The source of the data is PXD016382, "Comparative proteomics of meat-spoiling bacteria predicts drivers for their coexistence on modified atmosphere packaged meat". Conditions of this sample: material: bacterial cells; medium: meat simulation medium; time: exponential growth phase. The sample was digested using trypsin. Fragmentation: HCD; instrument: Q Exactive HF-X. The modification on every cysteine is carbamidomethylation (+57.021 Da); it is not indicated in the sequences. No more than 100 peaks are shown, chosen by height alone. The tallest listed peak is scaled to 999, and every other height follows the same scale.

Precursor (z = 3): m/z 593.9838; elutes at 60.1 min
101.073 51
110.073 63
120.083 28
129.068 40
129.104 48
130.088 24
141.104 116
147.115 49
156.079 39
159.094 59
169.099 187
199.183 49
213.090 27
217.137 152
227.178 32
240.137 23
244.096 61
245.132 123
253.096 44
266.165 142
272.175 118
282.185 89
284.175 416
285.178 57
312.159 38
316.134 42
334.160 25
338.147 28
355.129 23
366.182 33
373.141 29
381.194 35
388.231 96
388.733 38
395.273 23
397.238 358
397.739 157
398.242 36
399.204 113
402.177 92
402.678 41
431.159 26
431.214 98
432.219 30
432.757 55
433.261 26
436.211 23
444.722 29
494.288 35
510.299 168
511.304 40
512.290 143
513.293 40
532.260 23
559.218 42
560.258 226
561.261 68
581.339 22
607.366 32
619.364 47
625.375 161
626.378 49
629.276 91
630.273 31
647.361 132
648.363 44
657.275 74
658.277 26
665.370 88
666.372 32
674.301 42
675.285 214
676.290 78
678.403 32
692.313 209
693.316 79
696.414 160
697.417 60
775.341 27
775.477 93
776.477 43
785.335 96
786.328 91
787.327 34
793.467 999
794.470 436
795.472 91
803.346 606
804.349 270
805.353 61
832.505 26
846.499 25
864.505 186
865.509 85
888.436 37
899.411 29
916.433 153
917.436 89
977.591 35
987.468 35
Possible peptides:
1. PFWEDQIAPAILDHK - 99%
PTMs: none | Theoretical neutral mass: 1778.8992 Da | Precursor mass error: +17.1 ppm | Matched intensity: 85% | Bonds covered: 13 of 14 | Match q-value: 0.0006 | Cleavage: one end was not made by the enzyme | Order taken from the database: P1-F2
Labelled peaks:
* 101.073 = imm(Q)
* 110.073 = imm(H)
* 120.083 = imm(F)
* 129.104 = y1-H2O
* 130.088 = y1-NH3
* 141.104 = internal AP-CO
* 147.115 = y1
* 159.094 = imm(W)
* 169.099 = internal AP
* 199.183 = internal IL-CO
* 217.137 = a2
* 227.178 = internal IL
* 240.137 = internal APA
* 244.096 = internal DQ
* 245.132 = b2
* 253.096 = internal DH
* 266.165 = y2-H2O
* 282.185 = internal IAP
* 284.175 = y2
* 285.178 = y2 isotope
* 316.134 = internal WE
* 334.160 = internal FW
* 355.129 = internal EDQ-H2O
* 366.182 = internal LDH
* 373.141 = internal EDQ
* 381.194 = y3-H2O
* 388.231 = y7-H2O++
* 388.733 = y7-H2O++ isotope
* 395.273 = internal PAIL
* 397.238 = y7++
* 397.739 = y7++ isotope
* 398.242 = y7++ 2nd isotope
* 399.204 = y3
* 431.159 = internal WED
* 431.214 = b3
* 432.219 = b3 isotope
* 432.757 = y8++
* 433.261 = y8++ isotope
* 510.299 = internal PAILD
* 511.304 = internal PAILD isotope
* 512.290 = y4
* 513.293 = y4 isotope
* 532.260 = a4
* 559.218 = internal WEDQ
* 560.258 = b4
* 561.261 = b4 isotope
* 607.366 = y5-H2O
* 625.375 = y5
* 626.378 = y5 isotope
* 647.361 = internal PAILDH
* 648.363 = internal PAILDH isotope
* 657.275 = b5-H2O
* 658.277 = b5-H2O isotope
* 675.285 = b5
* 676.290 = b5 isotope
* 678.403 = y6-H2O
* 696.414 = y6
* 697.417 = y6 isotope
* 785.335 = b6-H2O
* 793.467 = y7
* 794.470 = y7 isotope
* 795.472 = y7 2nd isotope
* 803.346 = b6
* 804.349 = b6 isotope
* 805.353 = b6 2nd isotope
* 846.499 = y8-H2O
* 864.505 = y8
* 865.509 = y8 isotope
* 888.436 = a7
* 899.411 = b7-NH3
* 916.433 = b7
* 917.436 = b7 isotope
* 977.591 = y9
* 987.468 = b8